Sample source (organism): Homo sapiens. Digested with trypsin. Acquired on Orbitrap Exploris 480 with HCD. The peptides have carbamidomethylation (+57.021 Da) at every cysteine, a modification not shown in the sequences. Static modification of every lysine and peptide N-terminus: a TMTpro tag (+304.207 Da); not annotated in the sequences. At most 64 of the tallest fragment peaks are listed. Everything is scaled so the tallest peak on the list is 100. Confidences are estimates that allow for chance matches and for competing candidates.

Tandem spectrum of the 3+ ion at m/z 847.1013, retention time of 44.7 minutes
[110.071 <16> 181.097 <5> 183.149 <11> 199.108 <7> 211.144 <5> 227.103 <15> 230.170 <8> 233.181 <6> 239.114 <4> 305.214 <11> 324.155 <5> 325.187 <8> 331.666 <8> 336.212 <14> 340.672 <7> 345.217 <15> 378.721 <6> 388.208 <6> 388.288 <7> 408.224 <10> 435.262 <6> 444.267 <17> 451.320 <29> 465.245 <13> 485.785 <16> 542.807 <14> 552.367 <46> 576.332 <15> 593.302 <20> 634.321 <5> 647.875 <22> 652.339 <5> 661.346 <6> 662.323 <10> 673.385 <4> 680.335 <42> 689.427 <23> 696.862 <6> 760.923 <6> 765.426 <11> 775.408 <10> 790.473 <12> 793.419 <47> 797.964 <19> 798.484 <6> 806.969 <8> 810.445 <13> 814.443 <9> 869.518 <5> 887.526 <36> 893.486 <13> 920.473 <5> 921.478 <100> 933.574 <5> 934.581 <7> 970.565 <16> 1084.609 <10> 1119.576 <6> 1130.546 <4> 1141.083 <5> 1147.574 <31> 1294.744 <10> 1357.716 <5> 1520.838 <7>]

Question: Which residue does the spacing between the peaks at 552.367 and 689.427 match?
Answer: Observed difference: 137.060. Matching residue: histidine (H). Residue mass: 137.059.

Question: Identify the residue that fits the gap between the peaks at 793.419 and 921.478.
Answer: Taking the difference yields 128.059, in agreement with glutamine (Q), residue mass 128.059.

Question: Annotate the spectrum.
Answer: 451.320 (y1 +K), 552.367 (y2 +T), 689.427 (y3 +H), 345.217 (y3^2+), 790.473 (y4 +T), 887.526 (y5 +P), 444.267 (y5^2+), 696.862 (y9^2+), 465.245 (b1 +C), 593.302 (b2 +Q), 680.335 (b3 +S), 793.419 (b4 +L), 921.478 (b5 +Q), 1147.574 (b7 +PE), 1357.716 (b9 +PI), 336.212 (y3-H2O^2+), 869.518 (y5-H2O), 435.262 (y5-H2O^2+), 970.565 (y6-H3PO4), 485.785 (y6-H3PO4^2+), 1084.609 (y7-H3PO4), 542.807 (y7-H3PO4^2+), 1294.744 (y9-H3PO4), 647.875 (y9-H3PO4^2+), 1520.838 (y11-H3PO4), 760.923 (y11-H3PO4^2+), 662.323 (b3-H2O), 775.408 (b4-H2O), 1130.546 (b7-NH3), 652.339 (a3), 765.426 (a4), 893.486 (a5), 1119.576 (a7), 814.443 (prec-H3PO4^3+), 181.097 (internal-PT-H2O), 183.149 (internal-PI-CO), 199.108 (internal-PT), 211.144 (internal-PI), 227.103 (internal-PE), 239.114 (internal-TH), 324.155 (internal-PEP), 325.187 (internal-PIN), 110.071 (imm(H)), 305.214 (whole tag)

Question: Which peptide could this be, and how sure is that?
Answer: CQSLQPEPINT(ph)PTHTK (firm, 99%)